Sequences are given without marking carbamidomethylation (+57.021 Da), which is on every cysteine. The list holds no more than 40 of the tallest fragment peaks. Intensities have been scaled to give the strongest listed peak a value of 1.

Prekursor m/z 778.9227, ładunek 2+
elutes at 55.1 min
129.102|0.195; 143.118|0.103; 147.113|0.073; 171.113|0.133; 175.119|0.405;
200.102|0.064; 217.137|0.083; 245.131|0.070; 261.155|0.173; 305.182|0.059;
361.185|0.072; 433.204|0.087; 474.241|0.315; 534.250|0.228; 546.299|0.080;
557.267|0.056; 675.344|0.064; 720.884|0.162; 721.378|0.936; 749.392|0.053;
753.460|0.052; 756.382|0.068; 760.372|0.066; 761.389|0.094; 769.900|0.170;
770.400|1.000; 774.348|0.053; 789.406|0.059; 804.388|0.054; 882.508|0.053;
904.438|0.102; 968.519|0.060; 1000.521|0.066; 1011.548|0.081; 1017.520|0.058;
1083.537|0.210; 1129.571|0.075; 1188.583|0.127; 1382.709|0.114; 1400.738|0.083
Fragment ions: y1 +R at 175.119 | y4 +NKE at 546.299 | y5 +E at 675.344 | y6 +E at 804.388 | y11 at 1400.738 | b6 at 753.460 | b7 +E at 882.508 | b8 +E at 1011.548 | precursor-NH3 2+ at 770.400
Best match: RLQLLEEENKER [90%]
Mods: none; Calculated mass: 1555.8318 Da; Precursor mass error: -0.6 ppm; Bonds covered: 5 of 11; Order not shown by the fragments: L2-E6, N9-E11

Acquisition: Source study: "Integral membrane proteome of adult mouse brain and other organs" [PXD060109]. Derived from Mus musculus. Experimental condition: genotype: wild type; material: forebrain; extract: integral membrane fraction (carbonate-extracted); time: adult. The digesting enzyme was trypsin.